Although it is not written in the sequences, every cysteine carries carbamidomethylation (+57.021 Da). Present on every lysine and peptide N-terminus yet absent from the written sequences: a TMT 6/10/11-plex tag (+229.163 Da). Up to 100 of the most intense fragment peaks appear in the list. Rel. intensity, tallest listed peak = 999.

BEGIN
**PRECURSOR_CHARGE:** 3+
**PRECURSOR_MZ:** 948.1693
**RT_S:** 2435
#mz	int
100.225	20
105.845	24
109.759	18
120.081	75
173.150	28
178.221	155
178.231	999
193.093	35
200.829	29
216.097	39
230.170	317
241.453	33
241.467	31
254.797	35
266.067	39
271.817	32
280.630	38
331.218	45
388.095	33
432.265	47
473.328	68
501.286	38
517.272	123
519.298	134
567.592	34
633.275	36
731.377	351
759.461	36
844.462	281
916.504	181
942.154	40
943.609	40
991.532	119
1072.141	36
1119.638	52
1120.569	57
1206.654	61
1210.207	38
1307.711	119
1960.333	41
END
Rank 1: TTSPDLFESQSLTSASSKPSSAR 99%
Elemental formula: C115[13C]8H202N30[15N]2O44 | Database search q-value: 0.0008 | Protein: Epsin-2 (Epn2, Q9Z1Z3) | Measured neutral mass: 2841.486 Da
Fragment ions: y_5 at 517.272, y_9 at 1119.638, y_10 at 1206.654, y_11 at 1307.711, b_1 at 331.218, b_2 at 432.265, b_3 at 519.298, b_5 at 731.377, b_6 at 844.462, b_7 at 991.532, b_8 at 1120.569, b_3-H2O at 501.286, parent-H2O^3+ at 942.154, immonium F at 120.081, intact tag at 230.170

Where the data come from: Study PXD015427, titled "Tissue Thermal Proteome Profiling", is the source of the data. Sample origin: Rattus norvegicus. The peptides come from proteins digested with trypsin. Peptides were fragmented with HCD and the spectra were recorded on Q Exactive.